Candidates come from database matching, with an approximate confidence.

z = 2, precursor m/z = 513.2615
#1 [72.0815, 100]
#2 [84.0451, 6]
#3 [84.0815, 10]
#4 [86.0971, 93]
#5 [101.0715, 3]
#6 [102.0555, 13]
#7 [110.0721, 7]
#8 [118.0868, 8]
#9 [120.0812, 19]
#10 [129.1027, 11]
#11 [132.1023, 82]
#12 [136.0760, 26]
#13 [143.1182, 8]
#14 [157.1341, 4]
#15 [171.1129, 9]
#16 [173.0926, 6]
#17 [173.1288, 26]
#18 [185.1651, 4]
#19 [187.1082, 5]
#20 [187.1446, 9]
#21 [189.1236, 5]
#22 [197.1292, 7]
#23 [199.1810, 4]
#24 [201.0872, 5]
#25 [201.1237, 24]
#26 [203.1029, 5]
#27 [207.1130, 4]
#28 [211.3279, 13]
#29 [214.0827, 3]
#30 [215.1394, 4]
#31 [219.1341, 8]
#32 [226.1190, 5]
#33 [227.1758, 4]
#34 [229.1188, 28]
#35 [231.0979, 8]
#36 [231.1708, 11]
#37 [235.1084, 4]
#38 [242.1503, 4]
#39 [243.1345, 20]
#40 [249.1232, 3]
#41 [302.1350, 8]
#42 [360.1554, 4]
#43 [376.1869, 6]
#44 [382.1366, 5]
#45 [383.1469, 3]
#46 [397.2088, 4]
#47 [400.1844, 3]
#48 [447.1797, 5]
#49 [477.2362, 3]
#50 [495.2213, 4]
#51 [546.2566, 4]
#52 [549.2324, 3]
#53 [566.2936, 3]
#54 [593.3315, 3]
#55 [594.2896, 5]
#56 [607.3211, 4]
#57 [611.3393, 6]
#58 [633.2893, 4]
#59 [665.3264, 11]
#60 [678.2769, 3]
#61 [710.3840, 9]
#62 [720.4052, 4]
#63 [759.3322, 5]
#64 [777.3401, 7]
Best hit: VEFTSSGSVL, 99%
Modifications: none
Mass error: +0.7 ppm
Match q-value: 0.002
Species: Homo sapiens
Precursor neutral mass: 1024.508 Da
Labelled peaks:
#1 [72.0815, 100] immonium V
#2 [84.0451, 6] immonium E-H2O
#3 [84.0815, 10] ?
#4 [86.0971, 93] immonium L/I
#5 [101.0715, 3] ?
#6 [102.0555, 13] immonium E
#7 [110.0721, 7] ?
#8 [118.0868, 8] ?
#9 [120.0812, 19] immonium F
#10 [129.1027, 11] ?
#11 [132.1023, 82] y1
#12 [136.0760, 26] ?
#13 [143.1182, 8] ?
#14 [157.1341, 4] ?
#15 [171.1129, 9] ?
#16 [173.0926, 6] ?
#17 [173.1288, 26] ?
#18 [185.1651, 4] ?
#19 [187.1082, 5] internal SV
#20 [187.1446, 9] ?
#21 [189.1236, 5] ?
#22 [197.1292, 7] ?
#23 [199.1810, 4] ?
#24 [201.0872, 5] ?
#25 [201.1237, 24] a2
#26 [203.1029, 5] ?
#27 [207.1130, 4] ?
#28 [211.3279, 13] ?
#29 [214.0827, 3] ?
#30 [215.1394, 4] ?
#31 [219.1341, 8] ?
#32 [226.1190, 5] ?
#33 [227.1758, 4] ?
#34 [229.1188, 28] b2
#35 [231.0979, 8] ?
#36 [231.1708, 11] y2
#37 [235.1084, 4] ?
#38 [242.1503, 4] ?
#39 [243.1345, 20] ?
#40 [249.1232, 3] internal FT
#41 [302.1350, 8] ?
#42 [360.1554, 4] ?
#43 [376.1869, 6] b3
#44 [382.1366, 5] ?
#45 [383.1469, 3] ?
#46 [397.2088, 4] ?
#47 [400.1844, 3] ?
#48 [447.1797, 5] ?
#49 [477.2362, 3] b4
#50 [495.2213, 4] ?
#51 [546.2566, 4] b5-H2O
#52 [549.2324, 3] ?
#53 [566.2936, 3] ?
#54 [593.3315, 3] ?
#55 [594.2896, 5] ?
#56 [607.3211, 4] ?
#57 [611.3393, 6] ?
#58 [633.2893, 4] b6-H2O
#59 [665.3264, 11] ?
#60 [678.2769, 3] ?
#61 [710.3840, 9] ?
#62 [720.4052, 4] ?
#63 [759.3322, 5] ?
#64 [777.3401, 7] b8-H2O

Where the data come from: Organism: Homo sapiens. These peptides were analyzed without prior protease digestion. Instrument: Q Exactive HF (fragmentation by HCD).